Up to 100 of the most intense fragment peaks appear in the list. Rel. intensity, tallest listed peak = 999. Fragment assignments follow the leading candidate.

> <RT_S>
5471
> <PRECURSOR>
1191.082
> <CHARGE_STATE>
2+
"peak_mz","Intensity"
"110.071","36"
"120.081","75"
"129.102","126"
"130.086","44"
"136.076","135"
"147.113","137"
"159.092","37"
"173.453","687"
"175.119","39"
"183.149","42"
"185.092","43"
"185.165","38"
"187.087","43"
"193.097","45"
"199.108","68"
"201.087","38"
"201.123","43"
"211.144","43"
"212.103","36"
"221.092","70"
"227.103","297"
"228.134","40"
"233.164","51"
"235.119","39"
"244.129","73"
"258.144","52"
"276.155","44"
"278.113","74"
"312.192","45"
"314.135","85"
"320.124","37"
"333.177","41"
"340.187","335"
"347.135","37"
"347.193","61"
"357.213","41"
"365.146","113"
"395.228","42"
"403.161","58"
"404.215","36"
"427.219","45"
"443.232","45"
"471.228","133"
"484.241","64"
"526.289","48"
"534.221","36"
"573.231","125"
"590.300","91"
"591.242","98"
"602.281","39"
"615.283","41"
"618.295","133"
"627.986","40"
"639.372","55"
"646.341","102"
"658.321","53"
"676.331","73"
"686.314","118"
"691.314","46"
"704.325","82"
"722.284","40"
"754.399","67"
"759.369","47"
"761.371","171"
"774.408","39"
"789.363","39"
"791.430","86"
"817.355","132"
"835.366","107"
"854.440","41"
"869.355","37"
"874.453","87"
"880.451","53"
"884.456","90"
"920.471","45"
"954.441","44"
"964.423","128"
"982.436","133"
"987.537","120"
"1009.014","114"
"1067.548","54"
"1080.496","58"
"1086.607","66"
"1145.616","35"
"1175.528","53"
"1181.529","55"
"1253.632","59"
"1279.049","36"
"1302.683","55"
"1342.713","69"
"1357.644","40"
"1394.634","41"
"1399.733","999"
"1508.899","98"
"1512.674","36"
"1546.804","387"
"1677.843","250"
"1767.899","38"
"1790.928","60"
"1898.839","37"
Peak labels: y1 (147.113); y2 (276.155); y3 (347.193); y5 (646.341); y6 (761.371); y7 (874.453); y8 (987.537); y9 (1086.607); y11 (1302.683); y12 (1399.733); y13 (1546.804); y14 (1677.843); y15 (1790.928); y17^2 (1009.014); b2 (221.092); b3 (278.113); b4 (365.146); b6 (591.242); b7 (704.325); b8 (835.366); b9 (982.436); b13 (1394.634); y1-18 (129.102); y1-17 (130.086); y2-18 (258.144); b4-18 (347.135); b6-18 (573.231); b7-18 (686.314); b8-18 (817.355); b9-18 (964.423); a2 (193.097); a7 (676.331); a9 (954.441); int(SP) (185.092); int(PE-28) (199.108); int(AE) (201.087); int(PE) (227.103); int(SPE) (314.135); int(PEI) (340.187); int(SPEI) (427.219); int(PEIM) (471.228); int(PSEVL) (526.289); int(PEIMF) (618.295); int(PSEVLI) (639.372); imm(F) (120.081); imm(Y) (136.076)
Best hit: GYGSPEIMFPSEVLIDE[+57.0215]LAEK
Assignment confidence: 70%
Observed mass: 2380.149 Da

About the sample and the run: Organisms in this study: Sulfurospirillum multivorans and Sulfurospirillum cavolei NBRC 109482. Sample details: material: cells; extract: crude extract, short SDS gel cleanup. Digestion: trypsin. Mass spectrometer: Orbitrap Fusion. Fragmentation method: HCD.